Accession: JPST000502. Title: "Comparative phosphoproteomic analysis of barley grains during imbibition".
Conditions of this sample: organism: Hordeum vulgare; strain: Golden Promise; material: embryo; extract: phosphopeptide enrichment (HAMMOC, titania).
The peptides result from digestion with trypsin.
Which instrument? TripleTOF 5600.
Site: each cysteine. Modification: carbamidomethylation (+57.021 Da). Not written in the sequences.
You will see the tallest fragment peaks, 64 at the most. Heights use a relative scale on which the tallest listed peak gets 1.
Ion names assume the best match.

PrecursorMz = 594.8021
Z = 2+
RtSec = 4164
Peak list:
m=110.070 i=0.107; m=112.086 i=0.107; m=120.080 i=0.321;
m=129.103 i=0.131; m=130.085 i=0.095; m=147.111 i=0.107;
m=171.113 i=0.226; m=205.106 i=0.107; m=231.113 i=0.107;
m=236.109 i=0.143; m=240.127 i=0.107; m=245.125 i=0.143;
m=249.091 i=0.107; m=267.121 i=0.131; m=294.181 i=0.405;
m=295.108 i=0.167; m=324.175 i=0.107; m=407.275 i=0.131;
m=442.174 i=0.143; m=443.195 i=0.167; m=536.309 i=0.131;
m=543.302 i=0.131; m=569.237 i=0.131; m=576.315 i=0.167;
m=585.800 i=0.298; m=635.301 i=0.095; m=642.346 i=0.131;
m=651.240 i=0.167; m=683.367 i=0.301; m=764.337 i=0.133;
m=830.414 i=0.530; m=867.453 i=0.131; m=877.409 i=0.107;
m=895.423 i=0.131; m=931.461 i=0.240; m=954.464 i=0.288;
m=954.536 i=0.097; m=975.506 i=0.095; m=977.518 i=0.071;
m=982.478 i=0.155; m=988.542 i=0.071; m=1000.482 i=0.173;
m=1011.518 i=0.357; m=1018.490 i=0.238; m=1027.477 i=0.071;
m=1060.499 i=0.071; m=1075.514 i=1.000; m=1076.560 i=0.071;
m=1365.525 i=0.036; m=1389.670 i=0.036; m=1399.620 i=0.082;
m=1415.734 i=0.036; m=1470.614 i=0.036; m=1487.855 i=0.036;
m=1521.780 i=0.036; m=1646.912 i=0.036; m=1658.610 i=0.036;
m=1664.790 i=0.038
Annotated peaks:
* 147.11 = y1 +K
* 294.18 = y2 +F
* 536.31 = y4 +EI
* 830.41 = y6 +M(ox)F
* 931.46 = y7 +T
* 1018.49 = y8 +S
* 1075.51 = y9 +G
* 171.11 = b2 +IG
* 895.42 = b8
* 129.10 = y1-H2O
* 130.09 = y1-NH3
* 1000.48 = y8-H2O
* 1011.52 = y9-CH4SO
* 764.34 = b7-H2O
* 877.41 = b8-H2O
* 585.80 = precursor-H2O++
* 249.09 = int(TM(ox))
* 295.11 = int(M(ox)F)
* 120.08 = immonium F
Sequence: IGSTM(ox)FEIFK (prob. 50%); IGSTM(ox)FELFK (prob. 50%)
These differ only by I and L, which have the same mass.